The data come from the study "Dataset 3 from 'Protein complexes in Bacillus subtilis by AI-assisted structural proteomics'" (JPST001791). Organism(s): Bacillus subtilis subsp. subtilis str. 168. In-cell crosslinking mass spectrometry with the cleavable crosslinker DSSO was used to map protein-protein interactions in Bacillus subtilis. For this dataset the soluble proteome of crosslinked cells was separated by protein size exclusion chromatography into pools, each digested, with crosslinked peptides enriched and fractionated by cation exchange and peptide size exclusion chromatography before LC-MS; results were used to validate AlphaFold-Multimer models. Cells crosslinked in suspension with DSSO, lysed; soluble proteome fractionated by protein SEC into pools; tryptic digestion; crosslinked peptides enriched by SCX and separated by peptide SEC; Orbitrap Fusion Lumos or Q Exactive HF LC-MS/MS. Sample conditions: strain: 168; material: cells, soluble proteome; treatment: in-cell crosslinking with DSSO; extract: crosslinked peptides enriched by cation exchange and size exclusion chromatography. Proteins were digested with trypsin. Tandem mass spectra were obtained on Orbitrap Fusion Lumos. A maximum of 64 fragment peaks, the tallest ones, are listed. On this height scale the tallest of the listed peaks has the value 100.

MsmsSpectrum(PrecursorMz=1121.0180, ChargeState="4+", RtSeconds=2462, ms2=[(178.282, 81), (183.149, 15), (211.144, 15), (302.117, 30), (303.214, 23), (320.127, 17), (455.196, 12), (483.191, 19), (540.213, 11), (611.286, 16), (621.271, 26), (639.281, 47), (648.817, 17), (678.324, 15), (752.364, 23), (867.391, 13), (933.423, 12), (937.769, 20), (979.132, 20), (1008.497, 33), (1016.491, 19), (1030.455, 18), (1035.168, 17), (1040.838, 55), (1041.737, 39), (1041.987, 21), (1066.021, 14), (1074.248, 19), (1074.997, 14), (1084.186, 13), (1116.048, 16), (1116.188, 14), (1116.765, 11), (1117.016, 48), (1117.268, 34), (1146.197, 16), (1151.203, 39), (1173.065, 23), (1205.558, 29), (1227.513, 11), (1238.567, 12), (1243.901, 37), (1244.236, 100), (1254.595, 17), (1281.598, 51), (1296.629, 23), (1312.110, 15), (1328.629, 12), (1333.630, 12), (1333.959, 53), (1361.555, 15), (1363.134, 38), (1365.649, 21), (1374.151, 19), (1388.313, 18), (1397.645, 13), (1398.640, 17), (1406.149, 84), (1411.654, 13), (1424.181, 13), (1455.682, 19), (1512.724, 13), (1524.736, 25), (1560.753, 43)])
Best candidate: TSMYGVLDYSDEPLVSTDYNTNPHSAVIDGLTTM[Oxidation]VMEDRK
Confidence: 0.95
Alternatives: none in contention
PTMs: oxidation on M34; Share of listed intensity explained: 72%; Bond coverage: 20 of 39; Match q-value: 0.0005; From protein: Glyceraldehyde-3-phosphate dehydrogenase 2 (gapB, O34425); Organism: Bacillus subtilis; Order not shown by the fragments: T1-M3, S10-E12, P13-L14, S16-T17, T21-N22, P23-V27, G30-V35, M36-D38, R39-K40
Marked peaks:
303.21 → y2
678.32 → y5
1296.63 → y11
648.82 → y11(2+)
1411.65 → y12
1524.74 → y13
1008.50 → y18(2+)
1116.05 → y20(2+)
1173.07 → y21(2+)
1254.60 → y22(2+)
1312.11 → y23(2+)
1406.15 → y25(2+)
937.77 → y25(3+)
1455.68 → y26(2+)
1560.75 → y28(2+)
1040.84 → y28(3+)
1151.20 → y31(3+)
1205.56 → y32(3+)
1243.90 → y33(3+)
1281.60 → y34(3+)
1333.63 → y36(3+)
320.13 → b3
483.19 → b4
540.21 → b5
639.28 → b6
752.36 → b7
867.39 → b8
1030.46 → b9
1361.56 → b12
1374.15 → y25-CH4SO(2+)
1397.65 → y25-NH3(2+)
302.12 → b3-H2O
621.27 → b6-H2O
455.20 → a4
611.29 → a6
1116.77 → p-NH3(4+)
183.15 → internal PL-CO
211.14 → internal PL
1117.02 → p-NH3(4+) M+1
1117.27 → p-NH3(4+) M+2
1244.24 → y33(3+) M+1
1333.96 → y36(3+) M+1